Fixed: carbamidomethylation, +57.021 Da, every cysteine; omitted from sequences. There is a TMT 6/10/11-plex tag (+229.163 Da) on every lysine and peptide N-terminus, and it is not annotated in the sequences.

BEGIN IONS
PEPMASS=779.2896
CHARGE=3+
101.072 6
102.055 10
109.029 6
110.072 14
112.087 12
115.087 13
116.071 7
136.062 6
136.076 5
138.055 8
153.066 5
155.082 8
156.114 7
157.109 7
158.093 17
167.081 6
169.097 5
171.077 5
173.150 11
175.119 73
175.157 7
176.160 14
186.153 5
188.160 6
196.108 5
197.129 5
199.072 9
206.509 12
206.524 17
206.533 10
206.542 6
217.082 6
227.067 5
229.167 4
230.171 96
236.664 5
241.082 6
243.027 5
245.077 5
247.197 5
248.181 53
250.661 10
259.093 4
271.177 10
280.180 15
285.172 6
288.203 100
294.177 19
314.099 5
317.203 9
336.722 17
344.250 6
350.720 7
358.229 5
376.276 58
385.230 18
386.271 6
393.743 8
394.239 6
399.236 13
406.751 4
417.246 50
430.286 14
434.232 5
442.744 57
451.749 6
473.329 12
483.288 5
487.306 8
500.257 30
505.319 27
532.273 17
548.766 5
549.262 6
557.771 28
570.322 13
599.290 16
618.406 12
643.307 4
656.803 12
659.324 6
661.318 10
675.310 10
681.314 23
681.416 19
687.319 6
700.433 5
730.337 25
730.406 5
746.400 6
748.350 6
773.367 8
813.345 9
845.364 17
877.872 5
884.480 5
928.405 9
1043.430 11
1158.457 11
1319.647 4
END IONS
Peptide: RNSIS[+79.9663]DDDT[+79.9663]DS[+79.9663]EDELR
ID confidence: 99%
Mods: phosphorylation on S5, phosphorylation on T9 and phosphorylation on S11
Backbone bonds with an ion: 9 of 15
Protein match: Nucleolar protein 8 (NOL8, Q76FK4)
Protein positions: 294-309
Precursor neutral mass: 2334.847 Da
Stretches of unproven order: S5-S11
Assigned peaks: y1 = 175.119, y2 = 288.203, y3 = 417.246, y4 = 532.273, y5 = 661.318, b1 = 386.271, b2²⁺ = 250.661, b3²⁺ = 294.177, b4 = 700.433, b4²⁺ = 350.720, y1-H2O = 157.109, y1-NH3 = 158.093, y2-NH3 = 271.177, y3-H2O = 399.236, y5-H2O = 643.307, y6-H3PO4 = 730.337, y7-H3PO4 = 845.364, b2-NH3 = 483.288, b3-NH3 = 570.322, b3-H2O²⁺ = 285.172, b5-H3PO4²⁺ = 385.230, b6-H3PO4 = 884.480, b6-H3PO4²⁺ = 442.744, b7-H3PO4²⁺ = 500.257, b8-H3PO4²⁺ = 557.771, int. ED-CO = 217.082, int. ED-H2O = 227.067, int. ED = 245.077, imm. E = 102.055, imm. R-NH3 = 112.087, tag ion = 230.171

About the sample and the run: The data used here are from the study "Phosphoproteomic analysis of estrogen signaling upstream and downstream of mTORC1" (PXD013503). Organism: Homo sapiens. Sample conditions: strain: MCF-7; material: cells; mixed conditions: estrogen; estrogen plus rapamycin. The data come from Q Exactive.